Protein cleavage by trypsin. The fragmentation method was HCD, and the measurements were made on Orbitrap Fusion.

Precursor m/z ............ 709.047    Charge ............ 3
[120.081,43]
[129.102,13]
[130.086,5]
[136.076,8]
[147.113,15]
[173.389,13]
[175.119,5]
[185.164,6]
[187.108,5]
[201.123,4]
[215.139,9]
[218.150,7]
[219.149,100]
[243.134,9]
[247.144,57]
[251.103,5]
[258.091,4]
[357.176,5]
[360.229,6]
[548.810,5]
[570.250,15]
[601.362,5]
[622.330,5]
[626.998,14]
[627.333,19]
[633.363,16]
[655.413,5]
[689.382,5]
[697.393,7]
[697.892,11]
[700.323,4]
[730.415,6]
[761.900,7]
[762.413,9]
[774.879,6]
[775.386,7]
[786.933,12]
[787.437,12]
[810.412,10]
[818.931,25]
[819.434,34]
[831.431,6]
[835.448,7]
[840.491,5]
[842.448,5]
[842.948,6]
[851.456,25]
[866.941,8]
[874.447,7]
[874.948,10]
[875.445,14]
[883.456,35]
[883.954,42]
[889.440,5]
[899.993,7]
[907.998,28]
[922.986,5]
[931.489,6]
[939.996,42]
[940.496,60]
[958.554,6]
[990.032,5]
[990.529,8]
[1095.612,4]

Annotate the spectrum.
147.113 (y1 +K), 218.150 (y2 +A), 655.413 (y7), 958.554 (y9 +M(+15.99)R), 1095.612 (y10 +H), 633.363 (y12^2+ +GL), 697.393 (y13^2+ +Q), 818.931 (y15^2+ +NE), 883.456 (y16^2+ +E), 939.996 (y17^2+ +I), 626.998 (y17^3+), 247.144 (b2 +FV), 360.229 (b3 +I), 129.102 (y1-H2O), 130.086 (y1-NH3), 201.123 (y2-NH3), 601.362 (y12-CH4SO^2+), 786.933 (y15-CH4SO^2+), 810.412 (y15-NH3^2+), 851.456 (y16-CH4SO^2+), 874.447 (y16-H2O^2+), 874.948 (y16-NH3^2+), 907.998 (y17-CH4SO^2+), 931.489 (y17-NH3^2+), 775.386 (b13-H2O^2+), 889.440 (b16-NH3^2+), 219.149 (a2), 215.139 (internal IE-CO), 243.134 (internal IE), 357.176 (internal IEN), 120.081 (immonium F), 627.333 (y17^3+ isotope), 697.892 (y13^2+ isotope), 787.437 (y15-CH4SO^2+ isotope), 819.434 (y15^2+ isotope), 875.445 (y16-NH3^2+ isotope), 883.954 (y16^2+ isotope), 940.496 (y17^2+ isotope)

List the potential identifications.
#1 FVIENEQGLHM(+15.99)RPAGVLAK 99%